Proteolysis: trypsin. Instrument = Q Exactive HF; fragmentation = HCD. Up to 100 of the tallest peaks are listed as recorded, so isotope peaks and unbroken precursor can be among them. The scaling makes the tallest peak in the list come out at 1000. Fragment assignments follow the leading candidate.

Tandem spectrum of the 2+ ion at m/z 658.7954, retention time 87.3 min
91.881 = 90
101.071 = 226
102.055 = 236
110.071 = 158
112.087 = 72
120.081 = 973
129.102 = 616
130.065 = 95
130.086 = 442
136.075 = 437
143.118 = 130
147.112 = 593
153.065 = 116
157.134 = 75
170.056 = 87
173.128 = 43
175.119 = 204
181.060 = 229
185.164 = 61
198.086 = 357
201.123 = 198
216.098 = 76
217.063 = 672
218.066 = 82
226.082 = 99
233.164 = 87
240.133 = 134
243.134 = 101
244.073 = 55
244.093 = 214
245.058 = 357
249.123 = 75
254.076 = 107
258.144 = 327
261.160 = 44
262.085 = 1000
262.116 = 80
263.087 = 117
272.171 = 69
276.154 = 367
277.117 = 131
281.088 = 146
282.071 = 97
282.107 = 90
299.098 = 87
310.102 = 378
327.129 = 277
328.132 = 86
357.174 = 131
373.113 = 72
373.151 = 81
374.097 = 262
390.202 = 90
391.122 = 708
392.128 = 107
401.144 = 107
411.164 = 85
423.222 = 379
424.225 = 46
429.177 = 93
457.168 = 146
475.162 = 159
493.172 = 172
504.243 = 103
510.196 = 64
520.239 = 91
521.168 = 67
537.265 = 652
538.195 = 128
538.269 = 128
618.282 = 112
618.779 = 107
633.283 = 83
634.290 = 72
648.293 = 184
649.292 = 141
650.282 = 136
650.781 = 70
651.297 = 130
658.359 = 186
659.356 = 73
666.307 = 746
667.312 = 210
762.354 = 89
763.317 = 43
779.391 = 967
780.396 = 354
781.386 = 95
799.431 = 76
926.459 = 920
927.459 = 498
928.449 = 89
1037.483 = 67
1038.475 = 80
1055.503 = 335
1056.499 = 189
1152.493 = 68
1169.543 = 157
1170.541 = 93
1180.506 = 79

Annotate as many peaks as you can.
147.11	y1 +K
276.15	y2 +E
423.22	y3 +F
537.27	y4 +N
666.31	y5 +E
779.39	y6 +L
390.20	y6²⁺
926.46	y7 +F
1055.50	y8 +E
1169.54	y9 +N
262.09	b2 +M(+15.99)N
538.20	b4 +EF
129.10	y1-H2O
130.09	y1-NH3
258.14	y2-H2O
520.24	y4-NH3
648.29	y5-H2O
1037.48	y8-H2O
1038.48	y8-NH3
198.09	b2-CH4SO
244.07	b2-H2O
245.06	b2-NH3
327.13	b3-CH4SO
373.11	b3-H2O
374.10	b3-NH3
521.17	b4-NH3
510.20	a4
650.28	precursor-NH3²⁺
216.10	int(NE-CO)
226.08	int(NE-H2O)
233.16	int(FL-CO)
243.13	int(LE)
244.09	int(NE)
249.12	int(EF-CO)
261.16	int(FL)
262.12	int(NF)
277.12	int(EF)
357.17	int(LEN)
504.24	int(NEFL)
102.06	imm E
120.08	imm F
263.09	b2+i
328.13	b3-CH4SO+i
424.23	y3+i
538.27	y4+i
649.29	y5-H2O+i
650.78	precursor-NH3²⁺+i
667.31	y5+i
780.40	y6+i
927.46	y7+i
1056.50	y8+i
1170.54	y9+i

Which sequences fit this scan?
#1 M(+15.99)NEFLENFEK	99%

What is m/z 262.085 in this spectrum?
The peak at m/z 262.085 belongs to b2, i.e. the first 2 residues (MN), charge 1+.

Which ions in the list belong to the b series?
b2 and b4.

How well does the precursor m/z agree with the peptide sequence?
The computed m/z is 658.7950; the error is therefore +0.6 ppm.